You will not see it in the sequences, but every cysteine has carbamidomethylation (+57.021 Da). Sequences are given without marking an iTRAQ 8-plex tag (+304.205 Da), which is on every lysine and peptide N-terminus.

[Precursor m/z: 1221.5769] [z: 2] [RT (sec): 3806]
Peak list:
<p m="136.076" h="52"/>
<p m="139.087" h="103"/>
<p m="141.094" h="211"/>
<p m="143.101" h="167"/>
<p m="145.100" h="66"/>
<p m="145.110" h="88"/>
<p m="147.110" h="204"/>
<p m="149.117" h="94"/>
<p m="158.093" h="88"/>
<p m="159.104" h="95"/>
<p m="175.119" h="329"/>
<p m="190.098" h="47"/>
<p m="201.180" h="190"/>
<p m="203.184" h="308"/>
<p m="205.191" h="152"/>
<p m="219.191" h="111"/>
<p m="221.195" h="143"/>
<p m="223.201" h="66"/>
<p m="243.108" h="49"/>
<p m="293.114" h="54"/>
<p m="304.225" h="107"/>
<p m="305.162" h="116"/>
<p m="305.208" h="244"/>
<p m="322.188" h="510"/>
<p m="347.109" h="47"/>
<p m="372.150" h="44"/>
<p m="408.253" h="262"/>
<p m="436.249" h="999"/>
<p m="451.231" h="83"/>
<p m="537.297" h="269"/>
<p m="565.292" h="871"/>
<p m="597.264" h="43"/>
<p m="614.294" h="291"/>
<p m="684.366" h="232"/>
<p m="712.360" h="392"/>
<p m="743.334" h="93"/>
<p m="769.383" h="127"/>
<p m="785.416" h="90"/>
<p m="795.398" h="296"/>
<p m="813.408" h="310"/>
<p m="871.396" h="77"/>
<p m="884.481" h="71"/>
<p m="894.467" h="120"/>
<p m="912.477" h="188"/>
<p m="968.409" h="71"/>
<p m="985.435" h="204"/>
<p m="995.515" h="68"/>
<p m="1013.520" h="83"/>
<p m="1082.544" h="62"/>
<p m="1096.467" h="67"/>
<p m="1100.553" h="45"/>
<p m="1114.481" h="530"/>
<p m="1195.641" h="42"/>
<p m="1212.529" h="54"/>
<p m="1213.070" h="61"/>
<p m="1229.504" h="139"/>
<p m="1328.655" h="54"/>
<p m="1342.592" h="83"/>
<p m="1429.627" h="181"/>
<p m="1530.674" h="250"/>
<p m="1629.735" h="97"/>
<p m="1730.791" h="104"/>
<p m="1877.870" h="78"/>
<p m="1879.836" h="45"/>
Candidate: MEFTVTSLDENQEYEFR, firm, 99%
Mass error: +1.2 ppm | Share of listed intensity explained: 75% | Backbone bonds with an ion: 16 of 16 | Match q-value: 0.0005 | Observed mass: 2441.139 Da
Fragment assignments: 136.076 (Imm-Y) | 158.093 (y1-NH3) | 175.119 (y1) | 243.108 (int(NQ)) | 293.114 (int(EY)) | 305.162 (y2-NH3) | 322.188 (y2) | 372.150 (int(ENQ)) | 408.253 (a1) | 436.249 (b1) | 451.231 (y3) | 537.297 (a2) | 565.292 (b2) | 597.264 (y4-NH3) | 614.294 (y4) | 684.366 (a3) | 712.360 (b3) | 743.334 (y5) | 785.416 (a4) | 795.398 (b4-H2O) | 813.408 (b4) | 871.396 (y6) | 884.481 (a5) | 894.467 (b5-H2O) | 912.477 (b5) | 968.409 (y7-NH3) | 985.435 (y7) | 995.515 (b6-H2O) | 1013.520 (b6) | 1082.544 (b7-H2O) | 1096.467 (y8-H2O) | 1100.553 (b7) | 1114.481 (y8) | 1195.641 (b8-H2O) | 1213.070 (precursor-NH3++) | 1229.504 (y9) | 1328.655 (b9) | 1342.592 (y10) | 1429.627 (y11) | 1530.674 (y12) | 1629.735 (y13) | 1730.791 (y14) | 1877.870 (y15)

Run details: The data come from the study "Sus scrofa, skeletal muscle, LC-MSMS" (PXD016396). Sampled organism(s): Sus scrofa domesticus. Conditions of this sample: run type: fraction series; strain: Duroc x Landrace x Large White crossbred; material: longissimus dorsi skeletal muscle; multiplexed diets: control (1.31% lysine), lysine deficiency (0.83% lysine), lysine rescue, pooled reference; fraction: 10. The digest was prepared with trypsin. Fragment spectra were generated by HCD and measured on Orbitrap Fusion.